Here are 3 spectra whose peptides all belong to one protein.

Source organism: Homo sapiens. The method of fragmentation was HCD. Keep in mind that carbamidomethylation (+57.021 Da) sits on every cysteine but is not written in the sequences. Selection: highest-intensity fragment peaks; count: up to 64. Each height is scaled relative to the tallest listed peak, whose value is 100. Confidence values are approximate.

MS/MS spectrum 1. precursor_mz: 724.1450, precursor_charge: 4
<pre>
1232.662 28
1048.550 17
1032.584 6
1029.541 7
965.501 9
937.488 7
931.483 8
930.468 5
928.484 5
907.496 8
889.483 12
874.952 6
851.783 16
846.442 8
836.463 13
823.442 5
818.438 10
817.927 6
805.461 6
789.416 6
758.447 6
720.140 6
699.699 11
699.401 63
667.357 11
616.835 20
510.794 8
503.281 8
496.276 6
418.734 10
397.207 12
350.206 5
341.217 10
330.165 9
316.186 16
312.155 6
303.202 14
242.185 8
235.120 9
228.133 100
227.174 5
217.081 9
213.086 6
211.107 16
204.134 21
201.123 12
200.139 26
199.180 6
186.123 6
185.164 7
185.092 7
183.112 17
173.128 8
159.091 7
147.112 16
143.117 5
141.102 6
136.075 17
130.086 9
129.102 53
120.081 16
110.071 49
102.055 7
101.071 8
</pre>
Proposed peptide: INLSELKPHINGPFTPDLAHPVAEVGK
Chance of being right: 0.99
Explained peaks:
mz,ion
147.11,y1
204.13,y2
303.20,y3
503.28,y5
699.40,y7
350.21,y7(2+)
836.46,y8
418.73,y8(2+)
907.50,y9
510.79,y10(2+)
1232.66,y12
616.84,y12(2+)
667.36,y13(2+)
789.42,y15(2+)
817.93,y16(2+)
874.95,y17(2+)
931.48,y18(2+)
1048.55,y20(2+)
851.78,y24(3+)
889.48,y25(3+)
228.13,b2
341.22,b3
1032.58,b9
937.49,b17(2+)
1029.54,b19(2+)
129.10,y1-H2O
130.09,y1-NH3
186.12,y2-H2O
211.11,b2-NH3
928.48,b17-H2O(2+)
200.14,a2
173.13,internal LS-CO
183.11,internal LS-H2O
185.09,internal PD-CO
201.12,internal LS
213.09,internal PD
217.08,internal SE
235.12,internal PH
242.19,internal LK
312.16,internal LSE-H2O
330.17,internal LSE
397.21,internal PDLA
496.28,internal PVAEV
102.06,E immonium
110.07,H immonium
120.08,F immonium

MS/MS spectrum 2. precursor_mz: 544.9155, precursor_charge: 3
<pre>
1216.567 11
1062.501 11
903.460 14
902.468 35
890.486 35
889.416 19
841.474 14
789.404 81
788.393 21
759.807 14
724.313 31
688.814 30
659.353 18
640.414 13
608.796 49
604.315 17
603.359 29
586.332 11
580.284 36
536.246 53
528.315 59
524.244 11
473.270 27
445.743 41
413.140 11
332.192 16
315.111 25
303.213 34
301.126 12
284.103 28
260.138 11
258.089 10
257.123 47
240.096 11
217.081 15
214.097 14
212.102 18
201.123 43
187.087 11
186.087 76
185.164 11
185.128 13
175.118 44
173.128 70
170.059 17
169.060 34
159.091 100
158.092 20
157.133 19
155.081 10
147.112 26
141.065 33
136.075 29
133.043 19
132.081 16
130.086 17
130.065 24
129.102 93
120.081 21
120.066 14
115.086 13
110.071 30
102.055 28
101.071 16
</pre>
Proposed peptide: ANACGPCIGQWDRK
Chance of being right: 0.99
Explained peaks:
mz,ion
147.11,y1
303.21,y2
604.32,y4
789.40,y6
902.47,y7
1062.50,y8
580.28,y9(2+)
1216.57,y10
608.80,y10(2+)
688.81,y11(2+)
186.09,b2
257.12,b3
129.10,y1-H2O
130.09,y1-NH3
169.06,b2-NH3
240.10,b3-NH3
158.09,a2
315.11,internal CGP
101.07,Q immonium
133.04,C(cam) immonium
159.09,W immonium

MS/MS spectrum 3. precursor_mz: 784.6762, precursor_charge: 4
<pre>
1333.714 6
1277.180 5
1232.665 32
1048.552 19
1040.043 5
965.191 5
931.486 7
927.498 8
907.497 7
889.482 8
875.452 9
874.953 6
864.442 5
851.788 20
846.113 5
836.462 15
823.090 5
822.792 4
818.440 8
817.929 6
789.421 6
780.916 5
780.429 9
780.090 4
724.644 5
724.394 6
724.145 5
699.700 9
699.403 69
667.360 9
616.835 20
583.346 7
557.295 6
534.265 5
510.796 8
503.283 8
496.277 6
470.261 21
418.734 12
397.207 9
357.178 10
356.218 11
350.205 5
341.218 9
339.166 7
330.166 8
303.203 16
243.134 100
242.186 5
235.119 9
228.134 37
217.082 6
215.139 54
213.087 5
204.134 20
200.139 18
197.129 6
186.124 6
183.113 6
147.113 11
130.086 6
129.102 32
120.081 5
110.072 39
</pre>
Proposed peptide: IEINLSELKPHINGPFTPDLAHPVAEVGK
Chance of being right: 0.99
Explained peaks:
mz,ion
147.11,y1
204.13,y2
303.20,y3
503.28,y5
699.40,y7
350.21,y7(2+)
836.46,y8
418.73,y8(2+)
907.50,y9
510.80,y10(2+)
1232.67,y12
616.84,y12(2+)
1333.71,y13
667.36,y13(2+)
789.42,y15(2+)
817.93,y16(2+)
874.95,y17(2+)
931.49,y18(2+)
1048.55,y20(2+)
1277.18,y24(2+)
851.79,y24(3+)
889.48,y25(3+)
927.50,y26(3+)
965.19,y27(3+)
724.15,y27(4+)
243.13,b2
356.22,b3
470.26,b4
583.35,b5
129.10,y1-H2O
130.09,y1-NH3
186.12,y2-H2O
1040.04,y20-NH3(2+)
215.14,a2
197.13,internal PV
200.14,internal IN-CO
213.09,internal PD
217.08,internal SE
228.13,internal IN
235.12,internal PH
242.19,internal LK
330.17,internal LSE
339.17,internal EIN-H2O
341.22,internal INL
357.18,internal EIN
397.21,internal PDLA
496.28,internal PVAEV
534.27,internal PDLAH
110.07,H immonium
120.08,F immonium
724.39,y27(4+) iso1
724.64,y27(4+) iso2
875.45,y17(2+) iso1

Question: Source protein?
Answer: Aconitate hydratase, mitochondrial (ACO2, Q99798).

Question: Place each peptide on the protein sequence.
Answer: IEINLSELKPHINGPFTPDLAHPVAEVGK (338-366), INLSELKPHINGPFTPDLAHPVAEVGK (340-366), ANACGPCIGQWDRK (445-458).

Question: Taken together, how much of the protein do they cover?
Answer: Covered residues: 43/780 (6%).